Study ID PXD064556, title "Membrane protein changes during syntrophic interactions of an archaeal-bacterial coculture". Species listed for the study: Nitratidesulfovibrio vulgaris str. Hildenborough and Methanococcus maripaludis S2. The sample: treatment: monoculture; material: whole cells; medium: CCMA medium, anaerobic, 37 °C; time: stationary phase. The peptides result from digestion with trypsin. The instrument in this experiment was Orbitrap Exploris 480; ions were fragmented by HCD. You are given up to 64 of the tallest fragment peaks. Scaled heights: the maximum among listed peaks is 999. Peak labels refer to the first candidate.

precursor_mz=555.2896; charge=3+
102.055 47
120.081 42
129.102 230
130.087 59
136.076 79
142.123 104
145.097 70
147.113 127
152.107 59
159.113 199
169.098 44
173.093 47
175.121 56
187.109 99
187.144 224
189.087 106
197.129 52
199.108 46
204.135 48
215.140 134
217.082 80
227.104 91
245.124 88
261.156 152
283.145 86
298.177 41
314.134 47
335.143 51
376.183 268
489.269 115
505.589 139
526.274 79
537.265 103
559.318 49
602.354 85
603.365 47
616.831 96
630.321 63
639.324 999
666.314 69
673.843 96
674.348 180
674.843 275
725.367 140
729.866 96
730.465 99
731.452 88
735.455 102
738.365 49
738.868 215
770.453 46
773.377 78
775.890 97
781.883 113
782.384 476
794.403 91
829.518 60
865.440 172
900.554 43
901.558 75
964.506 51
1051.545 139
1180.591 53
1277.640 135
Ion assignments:
- 147.113: y1
- 537.265: y4
- 666.314: y5
- 794.403: y6
- 865.440: y7
- 964.506: y8
- 1051.545: y9
- 526.274: y9 2+
- 1180.591: y10
- 1277.640: y11
- 639.324: y11 2+
- 674.843: y12 2+
- 725.367: y13 2+
- 775.890: y14 2+
- 215.140: b2
- 129.102: y1-H2O
- 130.087: y1-NH3
- 630.321: y11-H2O 2+
- 197.129: b2-H2O
- 298.177: b3-H2O
- 187.144: a2
- 145.097: int(TA-CO)
- 159.113: int(SV-CO)
- 169.098: int(AP)
- 173.093: int(TA)
- 187.109: int(SV)
- 189.087: int(ES-CO)
- 199.108: int(PE-CO)
- 217.082: int(ES)
- 227.104: int(PE)
- 314.134: int(PES)
- 102.055: E immonium
- 120.081: F immonium
Possible sequences: {"LTTAPESVAKENFEK": "near certain, 99%"}
Calculated monoisotopic mass: 1662.8465 Da; Share of listed intensity explained: 56%; Cleavages seen: 12 of 14; From protein: Archaeal Rqc2 homolog aRqcH (rqcH, Q6LYG3); Location: 620-634; Species: Methanococcus maripaludis; Precursor neutral mass: 1662.847 Da; Stretches of unproven order: N12-E14